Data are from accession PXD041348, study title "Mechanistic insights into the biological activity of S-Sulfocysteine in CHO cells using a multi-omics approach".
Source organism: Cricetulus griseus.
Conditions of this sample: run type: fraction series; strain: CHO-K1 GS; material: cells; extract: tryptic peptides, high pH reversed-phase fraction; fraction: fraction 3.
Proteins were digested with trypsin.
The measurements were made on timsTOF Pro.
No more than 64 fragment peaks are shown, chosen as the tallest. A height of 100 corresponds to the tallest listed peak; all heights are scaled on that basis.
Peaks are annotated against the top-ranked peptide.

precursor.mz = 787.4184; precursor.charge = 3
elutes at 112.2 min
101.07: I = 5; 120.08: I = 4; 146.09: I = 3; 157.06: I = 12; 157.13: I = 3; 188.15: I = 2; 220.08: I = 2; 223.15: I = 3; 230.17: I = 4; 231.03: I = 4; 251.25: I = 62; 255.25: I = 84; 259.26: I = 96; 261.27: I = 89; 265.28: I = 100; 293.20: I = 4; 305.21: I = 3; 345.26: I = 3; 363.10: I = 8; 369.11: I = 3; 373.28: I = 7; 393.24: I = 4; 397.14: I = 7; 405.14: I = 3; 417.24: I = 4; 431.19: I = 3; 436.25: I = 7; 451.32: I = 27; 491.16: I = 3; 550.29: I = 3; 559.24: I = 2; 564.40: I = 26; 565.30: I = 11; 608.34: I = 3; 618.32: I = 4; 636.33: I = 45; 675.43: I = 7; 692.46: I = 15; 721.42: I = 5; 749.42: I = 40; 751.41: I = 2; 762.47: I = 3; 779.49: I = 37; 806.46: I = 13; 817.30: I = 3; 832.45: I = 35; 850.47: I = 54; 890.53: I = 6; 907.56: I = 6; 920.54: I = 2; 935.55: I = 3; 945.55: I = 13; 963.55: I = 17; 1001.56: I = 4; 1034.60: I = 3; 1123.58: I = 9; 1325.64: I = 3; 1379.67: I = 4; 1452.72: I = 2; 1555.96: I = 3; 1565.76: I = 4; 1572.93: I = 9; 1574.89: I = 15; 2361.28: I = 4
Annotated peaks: y1 +K(tmtpro) (451.32) | y2 +L (564.40) | y3 +Q (692.46) | y4 +S (779.49) | y5 +Q (907.56) | b1 +(tmtpro)-M (436.25) | b2 +E (565.30) | b3 +A (636.33) | b4 +I (749.42) | b5 +T (850.47) | b6 +L (963.55) | b7 +C(cam) (1123.58) | b9 +SD (1325.64) | y3-17 (675.43) | y4-17 (762.47) | y5-17 (890.53) | b3-18 (618.32) | b5-18 (832.45) | b6-18 (945.55) | a3 (608.34) | a4 (721.42) | a6 (935.55) | C(cam)SD internal (363.10) | Q immonium (101.07) | whole tag (305.21)
ID: (tmtpro)-MEAITLC(cam)SDQQSQLK(tmtpro)
Assignment confidence: 99%
Modifications: a TMTpro tag on the N-terminus, carbamidomethylation on C7 and a TMTpro tag on K15 | Molecular formula: C87[13C]14H172N22[15N]4O33S2 | Precursor mass error: -1.6 ppm | Explained intensity: 40% | Cleavages seen: 13 of 14 | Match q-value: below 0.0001 | Observed mass: 2359.233 Da